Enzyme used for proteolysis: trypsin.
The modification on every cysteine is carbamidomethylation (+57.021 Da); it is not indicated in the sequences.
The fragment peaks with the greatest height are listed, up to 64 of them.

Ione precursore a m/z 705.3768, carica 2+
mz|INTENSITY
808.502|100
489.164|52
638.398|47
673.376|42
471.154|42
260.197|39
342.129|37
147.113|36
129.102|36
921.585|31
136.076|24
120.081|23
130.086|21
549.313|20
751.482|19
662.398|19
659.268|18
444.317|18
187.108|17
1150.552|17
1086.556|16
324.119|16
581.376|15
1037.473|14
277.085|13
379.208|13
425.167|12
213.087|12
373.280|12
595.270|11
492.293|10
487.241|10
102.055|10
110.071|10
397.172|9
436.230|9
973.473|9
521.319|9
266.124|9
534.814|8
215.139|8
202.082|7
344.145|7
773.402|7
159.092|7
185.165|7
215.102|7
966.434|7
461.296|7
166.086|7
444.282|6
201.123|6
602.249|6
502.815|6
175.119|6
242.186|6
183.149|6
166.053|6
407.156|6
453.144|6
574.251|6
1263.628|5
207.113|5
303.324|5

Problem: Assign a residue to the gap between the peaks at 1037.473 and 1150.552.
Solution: That is a gap of 113.079, so it matches leucine or isoleucine (L/I) (residue mass 113.084).

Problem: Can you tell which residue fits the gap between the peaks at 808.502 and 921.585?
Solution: A gap of 113.083 fits leucine or isoleucine (L/I), residue mass 113.084.

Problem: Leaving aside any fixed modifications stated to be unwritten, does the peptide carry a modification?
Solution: Yes. To report: cyclisation to pyroglutamate on the N-terminus and oxidation on M4.

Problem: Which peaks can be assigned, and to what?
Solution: 102.055 [imm. E]; 110.071 [imm. H]; 129.102 [y1-18]; 130.086 [y1-17]; 147.113 [y1]; 213.087 [b2]; 242.186 [y2-18]; 260.197 [y2]; 266.124 [int(GHA)]; 277.085 [int(EM(ox))]; 324.119 [b3-18]; 342.129 [b3]; 373.280 [y3]; 379.208 [int(LGHA)]; 425.167 [b4-64]; 444.317 [y4]; 461.296 [y9(2+)]; 471.154 [b4-18]; 489.164 [b4]; 502.815 [y10-64(2+)]; 534.814 [y10(2+)]; 574.251 [a5]; 581.376 [y5]; 595.270 [b6-64]; 602.249 [b5]; 638.398 [y6]; 659.268 [b6]; 673.376 [parent-64(2+)]; 751.482 [y7]; 808.502 [y8]; 921.585 [y9]; 966.434 [b9]; 973.473 [b10-64]; 1037.473 [b10]; 1086.556 [b11-64]; 1150.552 [b11]; 1263.628 [b12]

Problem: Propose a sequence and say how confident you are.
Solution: (pyro)-QTEM(ox)LGLGHAILK
Confidence in the match: very strong

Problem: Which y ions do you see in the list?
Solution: y1, y2, y3, y4, y5, y6, y7, y8, y9 and y10.

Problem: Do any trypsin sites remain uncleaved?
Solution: There are none.